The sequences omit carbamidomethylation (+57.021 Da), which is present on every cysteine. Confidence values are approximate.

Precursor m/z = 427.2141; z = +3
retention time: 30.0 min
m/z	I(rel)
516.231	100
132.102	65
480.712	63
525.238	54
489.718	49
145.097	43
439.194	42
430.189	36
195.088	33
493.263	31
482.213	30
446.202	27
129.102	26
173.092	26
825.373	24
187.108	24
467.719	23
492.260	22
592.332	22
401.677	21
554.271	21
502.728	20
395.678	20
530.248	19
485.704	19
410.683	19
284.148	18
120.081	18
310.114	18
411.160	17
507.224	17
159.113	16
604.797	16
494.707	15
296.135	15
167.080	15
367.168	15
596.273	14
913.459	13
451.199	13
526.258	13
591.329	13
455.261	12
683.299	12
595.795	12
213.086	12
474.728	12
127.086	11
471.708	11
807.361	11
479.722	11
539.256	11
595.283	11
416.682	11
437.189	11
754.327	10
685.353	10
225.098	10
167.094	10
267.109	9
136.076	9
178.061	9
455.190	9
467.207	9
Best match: ATGHDITEHSVL - 99%
Mods: none
Molecular formula: C54H86N16O20
Monoisotopic mass: 1278.6204 Da
Precursor error: +0.0 ppm
Backbone bonds with an ion: 7 of 11
Protein's organism: Homo sapiens
Neutral mass: 1278.620 Da
Peaks accounted for: [(516.231, "b10-18^2+"), (132.102, "y1"), (525.238, "b10^2+"), (145.097, "a2"), (173.092, "b2"), (825.373, "b8"), (554.271, "y10^2+"), (310.114, "int. GHD"), (411.160, "int. TGHD"), (604.797, "y11^2+"), (296.135, "int. TGH"), (367.168, "b4"), (913.459, "y8"), (455.261, "y4"), (595.795, "y11-18^2+"), (807.361, "b8-18"), (595.283, "b6"), (685.353, "y6"), (455.190, "int. TEHS")]

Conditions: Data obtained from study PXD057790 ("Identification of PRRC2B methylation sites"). Source organism: Homo sapiens. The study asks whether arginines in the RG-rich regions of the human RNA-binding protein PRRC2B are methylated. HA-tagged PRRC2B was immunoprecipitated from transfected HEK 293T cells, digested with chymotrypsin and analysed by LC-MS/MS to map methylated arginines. Conditions of this sample: strain: HEK 293T; extract: chymotrypsin digest. For digestion, chymotrypsin was used. The instrument was Q Exactive, and the fragmentation method was HCD.